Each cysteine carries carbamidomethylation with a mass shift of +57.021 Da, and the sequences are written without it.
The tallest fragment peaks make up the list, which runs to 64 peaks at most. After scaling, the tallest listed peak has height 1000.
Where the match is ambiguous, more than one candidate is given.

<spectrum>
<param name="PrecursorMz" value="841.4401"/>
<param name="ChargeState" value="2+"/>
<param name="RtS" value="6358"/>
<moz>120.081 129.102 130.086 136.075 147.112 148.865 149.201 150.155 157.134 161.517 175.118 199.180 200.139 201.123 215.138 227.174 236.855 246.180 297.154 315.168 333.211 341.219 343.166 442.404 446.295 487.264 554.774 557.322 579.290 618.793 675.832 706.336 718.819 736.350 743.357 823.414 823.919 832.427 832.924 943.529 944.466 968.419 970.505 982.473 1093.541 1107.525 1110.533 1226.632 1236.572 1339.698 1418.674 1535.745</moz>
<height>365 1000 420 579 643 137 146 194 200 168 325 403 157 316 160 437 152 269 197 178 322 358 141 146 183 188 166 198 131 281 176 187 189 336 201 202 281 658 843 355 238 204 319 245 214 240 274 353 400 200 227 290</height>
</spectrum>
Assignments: nothing assigned
Assignment: unassigned
Measured neutral mass: 1680.866 Da

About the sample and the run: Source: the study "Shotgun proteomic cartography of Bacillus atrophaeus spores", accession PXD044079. The sample derives from Bacillus atrophaeus ATCC 9372. Sample conditions: strain: ATCC 9372; material: spores; extract: SDS-PAGE single band, trypsin digest. Proteins were proteolysed with trypsin. Measurements were performed with Q Exactive HF as the instrument.